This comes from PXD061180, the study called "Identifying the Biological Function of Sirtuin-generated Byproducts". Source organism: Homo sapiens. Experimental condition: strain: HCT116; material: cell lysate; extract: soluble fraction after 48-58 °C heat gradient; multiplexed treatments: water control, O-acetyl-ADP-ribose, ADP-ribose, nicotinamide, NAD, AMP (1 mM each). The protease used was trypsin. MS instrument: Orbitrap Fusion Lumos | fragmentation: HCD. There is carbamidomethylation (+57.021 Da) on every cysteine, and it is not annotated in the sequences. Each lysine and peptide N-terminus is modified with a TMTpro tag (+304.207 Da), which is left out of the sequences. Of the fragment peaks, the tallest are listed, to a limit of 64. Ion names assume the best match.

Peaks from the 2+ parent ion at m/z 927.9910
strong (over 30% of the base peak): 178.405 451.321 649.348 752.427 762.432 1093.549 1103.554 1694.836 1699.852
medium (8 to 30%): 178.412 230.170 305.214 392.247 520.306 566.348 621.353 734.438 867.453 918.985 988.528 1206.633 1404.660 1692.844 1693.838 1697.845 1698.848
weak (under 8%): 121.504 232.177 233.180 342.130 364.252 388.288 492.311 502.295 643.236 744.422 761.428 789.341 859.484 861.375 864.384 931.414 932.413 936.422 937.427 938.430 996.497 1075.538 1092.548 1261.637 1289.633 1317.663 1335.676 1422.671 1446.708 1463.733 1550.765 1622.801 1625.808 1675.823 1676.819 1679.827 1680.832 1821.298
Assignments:
ion	m/z
y1 +K	451.321
y2 +D	566.348
y3 +W	752.427
y4 +D	867.453
y5 +E	996.497
y6 +P	1093.549
y7 +L	1206.633
y8 +E	1335.676
y9 +Q	1463.733
b1 +S	392.247
b2 +Q	520.306
b3 +E	649.348
b4 +L	762.432
b5 +P	859.484
b6 +E	988.528
b7 +D	1103.554
b8 +W	1289.633
b9 +D	1404.660
y6-H2O	1075.538
y8-H2O	1317.663
y9-NH3	1446.708
b2-H2O	502.295
b4-H2O	744.422
a1	364.252
a2	492.311
a3	621.353
a4	734.438
a8	1261.637
prec-H2O²⁺	918.985
PED internal	342.130
PEDWD internal	643.236
tag ion	305.214
Best candidate: SQELPEDWDK (prob. 0.99)
Modifications: only the fixed ones
Calculated mass: 1853.9656 Da
Error: +1.0 ppm
Cleavages seen: 9 of 9
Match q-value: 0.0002
Protein: Protein disulfide-isomerase (P4HB, P07237)
Protein positions: 357-366
Measured neutral mass: 1853.967 Da
Specificity: one end was not made by the enzyme
Order not fixed by the main ion series: none